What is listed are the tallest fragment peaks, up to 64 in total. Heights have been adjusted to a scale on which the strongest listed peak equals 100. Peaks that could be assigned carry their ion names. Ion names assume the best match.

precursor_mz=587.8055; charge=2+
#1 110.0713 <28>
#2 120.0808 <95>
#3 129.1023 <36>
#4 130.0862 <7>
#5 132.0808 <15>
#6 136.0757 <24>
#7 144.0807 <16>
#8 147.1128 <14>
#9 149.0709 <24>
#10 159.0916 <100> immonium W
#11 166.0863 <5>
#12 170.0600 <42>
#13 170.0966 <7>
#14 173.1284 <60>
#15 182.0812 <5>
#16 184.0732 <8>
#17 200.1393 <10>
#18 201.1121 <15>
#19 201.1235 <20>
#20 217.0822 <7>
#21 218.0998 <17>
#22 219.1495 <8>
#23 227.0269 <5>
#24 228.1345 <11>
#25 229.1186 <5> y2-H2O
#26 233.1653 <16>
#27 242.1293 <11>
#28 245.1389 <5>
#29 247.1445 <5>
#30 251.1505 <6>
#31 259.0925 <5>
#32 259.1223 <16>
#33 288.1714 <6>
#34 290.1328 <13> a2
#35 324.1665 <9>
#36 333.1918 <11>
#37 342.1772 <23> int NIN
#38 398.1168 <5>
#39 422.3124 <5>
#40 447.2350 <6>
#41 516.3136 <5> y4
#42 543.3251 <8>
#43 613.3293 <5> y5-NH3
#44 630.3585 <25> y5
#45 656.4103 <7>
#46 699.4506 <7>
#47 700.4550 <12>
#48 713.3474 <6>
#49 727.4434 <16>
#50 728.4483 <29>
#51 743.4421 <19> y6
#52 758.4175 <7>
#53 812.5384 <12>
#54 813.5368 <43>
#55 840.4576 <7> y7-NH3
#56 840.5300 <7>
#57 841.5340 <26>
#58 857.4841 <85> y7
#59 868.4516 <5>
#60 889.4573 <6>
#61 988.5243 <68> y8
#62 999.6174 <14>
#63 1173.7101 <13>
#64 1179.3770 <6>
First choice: WMNINLREV
Assignment confidence: very strong, 99%
PTMs: none
Explained intensity: 31%
Bonds covered: 5 of 8
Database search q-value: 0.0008
Measured neutral mass: 1173.596 Da
Residues whose order the peaks leave open: L6-V9

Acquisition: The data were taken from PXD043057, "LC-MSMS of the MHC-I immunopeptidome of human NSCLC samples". This sample is of Homo sapiens origin. The sample: material: lung tumor tissue; clinical group: non-small cell lung carcinoma; extract: MHC class I immunoprecipitation (W6/32), eluted peptides. Note that the peptides were measured with no protease digestion. The instrument was orbitrap.